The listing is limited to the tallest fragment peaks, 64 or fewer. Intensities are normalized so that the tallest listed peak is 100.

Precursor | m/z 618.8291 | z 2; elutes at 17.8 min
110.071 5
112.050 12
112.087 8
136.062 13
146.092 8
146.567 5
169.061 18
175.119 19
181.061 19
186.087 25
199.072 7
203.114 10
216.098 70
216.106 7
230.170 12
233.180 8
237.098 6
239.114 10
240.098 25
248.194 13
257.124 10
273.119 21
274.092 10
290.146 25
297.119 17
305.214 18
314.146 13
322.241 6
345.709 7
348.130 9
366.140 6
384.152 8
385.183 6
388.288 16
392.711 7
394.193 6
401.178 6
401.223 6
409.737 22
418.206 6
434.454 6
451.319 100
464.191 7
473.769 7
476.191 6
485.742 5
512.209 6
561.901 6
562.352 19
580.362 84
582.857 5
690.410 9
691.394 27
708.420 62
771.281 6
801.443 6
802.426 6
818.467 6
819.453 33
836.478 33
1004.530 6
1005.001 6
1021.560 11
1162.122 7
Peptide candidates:
- SQGQQQEK[TMTpro], very high
Molecular formula: C44[13C]7H86N14[15N]2O19
Calculated mass: 1235.6431 Da
Error: +0.5 ppm
Share of listed intensity explained: 61%
Backbone bonds with an ion: 6 of 7
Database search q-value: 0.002
Observed mass: 1235.644 Da
Residues the ladder does not order: S1-Q2
Assigned peaks: 451.319: y1; 580.362: y2; 216.098: b2; 708.420: y3; 819.453: y4-NH3; 836.478: y4; 691.394: y3-NH3; 186.087: internal QG; 409.737: y4-H2O^2; 273.119: b3; 562.352: y2-H2O; 305.214: intact tag; 314.146: internal QGQ; 1021.560: y6; 257.124: internal QQ; 690.410: y3-H2O; 384.152: b4-NH3; 473.769: y5-H2O^2; 199.072: b2-NH3; 818.467: y4-H2O; 1004.530: y6-NH3; 385.183: internal QQQ; 401.178: b4; 512.209: b5-NH3

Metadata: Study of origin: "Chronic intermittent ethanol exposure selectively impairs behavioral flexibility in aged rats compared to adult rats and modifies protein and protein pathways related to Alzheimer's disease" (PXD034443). The origin of the sample is Rattus norvegicus. Recorded for this sample: material: hippocampus; time: aged (70 weeks old at start); extract: phosphopeptide enrichment; tmt mix: ethanol gavage and water gavage rats; fraction: 11. For digestion, trypsin was used. Instrument: Q Exactive HF.